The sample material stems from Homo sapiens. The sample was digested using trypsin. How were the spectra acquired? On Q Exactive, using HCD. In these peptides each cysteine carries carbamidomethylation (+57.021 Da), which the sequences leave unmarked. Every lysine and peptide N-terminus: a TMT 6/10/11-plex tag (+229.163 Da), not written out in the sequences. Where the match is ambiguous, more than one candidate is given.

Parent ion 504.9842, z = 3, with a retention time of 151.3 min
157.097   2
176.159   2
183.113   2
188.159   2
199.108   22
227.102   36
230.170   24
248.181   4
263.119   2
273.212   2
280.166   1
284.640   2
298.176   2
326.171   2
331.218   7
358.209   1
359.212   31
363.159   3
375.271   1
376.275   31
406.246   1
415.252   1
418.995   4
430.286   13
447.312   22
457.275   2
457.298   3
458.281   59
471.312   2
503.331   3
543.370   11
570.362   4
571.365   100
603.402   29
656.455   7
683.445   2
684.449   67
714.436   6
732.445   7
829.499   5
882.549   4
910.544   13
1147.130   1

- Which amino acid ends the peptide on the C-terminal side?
  The residue is lysine (K).

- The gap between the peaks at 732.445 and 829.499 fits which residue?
  The observed gap, 97.054, agrees with the residue mass of proline (P), 97.053.

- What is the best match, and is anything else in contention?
  EVLLPEVGAK - 99%

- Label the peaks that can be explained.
  internal VG	157.097
internal PE-CO	199.108
internal PE	227.102
cleaved tag	230.170
internal PEV	326.171
a1	331.218
y5-NH3²⁺	358.209
b1	359.212
y1	376.275
y6-H2O²⁺	406.246
y6²⁺	415.252
a2	430.286
y2	447.312
b2	458.281
a3	543.370
b3	571.365
y4	603.402
a4	656.455
b4	684.449
y5-H2O	714.436
y5	732.445
y6	829.499
a6	882.549
b6	910.544

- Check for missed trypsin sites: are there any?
  None.

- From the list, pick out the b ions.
  b1, b2, b3, b4 and b6.

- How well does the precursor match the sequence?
  The m/z should be 504.9849 in theory, so the error is -1.4 ppm.